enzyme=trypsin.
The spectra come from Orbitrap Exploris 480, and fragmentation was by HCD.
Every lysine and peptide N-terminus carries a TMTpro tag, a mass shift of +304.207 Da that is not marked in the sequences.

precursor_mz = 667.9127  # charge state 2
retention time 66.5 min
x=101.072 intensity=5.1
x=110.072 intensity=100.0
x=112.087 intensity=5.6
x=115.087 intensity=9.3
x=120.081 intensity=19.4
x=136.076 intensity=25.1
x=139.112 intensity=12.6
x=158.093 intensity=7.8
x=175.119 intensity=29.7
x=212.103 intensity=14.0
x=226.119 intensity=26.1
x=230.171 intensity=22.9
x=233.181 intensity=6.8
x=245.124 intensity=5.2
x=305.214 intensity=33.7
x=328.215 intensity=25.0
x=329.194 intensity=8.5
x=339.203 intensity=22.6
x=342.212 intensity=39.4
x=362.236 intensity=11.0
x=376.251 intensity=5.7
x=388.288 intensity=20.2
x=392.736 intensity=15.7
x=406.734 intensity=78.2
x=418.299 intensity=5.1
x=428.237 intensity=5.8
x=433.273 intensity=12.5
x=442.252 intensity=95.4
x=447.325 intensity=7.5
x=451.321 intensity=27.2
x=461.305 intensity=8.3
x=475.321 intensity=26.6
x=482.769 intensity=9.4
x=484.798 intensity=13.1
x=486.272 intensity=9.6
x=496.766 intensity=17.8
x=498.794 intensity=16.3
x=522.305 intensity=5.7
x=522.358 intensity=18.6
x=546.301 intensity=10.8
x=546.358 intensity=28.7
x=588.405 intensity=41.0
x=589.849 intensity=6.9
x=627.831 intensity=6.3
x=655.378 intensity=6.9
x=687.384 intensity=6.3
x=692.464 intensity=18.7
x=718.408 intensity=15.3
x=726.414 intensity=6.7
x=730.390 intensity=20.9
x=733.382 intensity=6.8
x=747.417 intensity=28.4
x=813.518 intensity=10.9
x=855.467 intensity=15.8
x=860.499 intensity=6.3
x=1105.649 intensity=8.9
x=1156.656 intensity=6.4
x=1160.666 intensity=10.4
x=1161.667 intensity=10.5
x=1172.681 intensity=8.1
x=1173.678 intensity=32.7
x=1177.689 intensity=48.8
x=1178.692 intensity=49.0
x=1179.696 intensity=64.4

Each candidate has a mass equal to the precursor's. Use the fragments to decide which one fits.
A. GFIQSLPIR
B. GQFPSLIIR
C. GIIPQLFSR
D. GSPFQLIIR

C

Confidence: firm
Ions assigned: [(588.405, "b3"), (305.214, "tag ion"), (175.119, "y1"), (747.417, "y6"), (475.321, "b2"), (730.390, "y6-NH3"), (120.081, "imm(F)"), (362.236, "b1"), (813.518, "b5"), (158.093, "y1-NH3"), (447.325, "a2"), (860.499, "y7"), (522.305, "y4"), (112.087, "imm(R-NH3)"), (245.124, "y2-NH3"), (101.072, "imm(Q)")]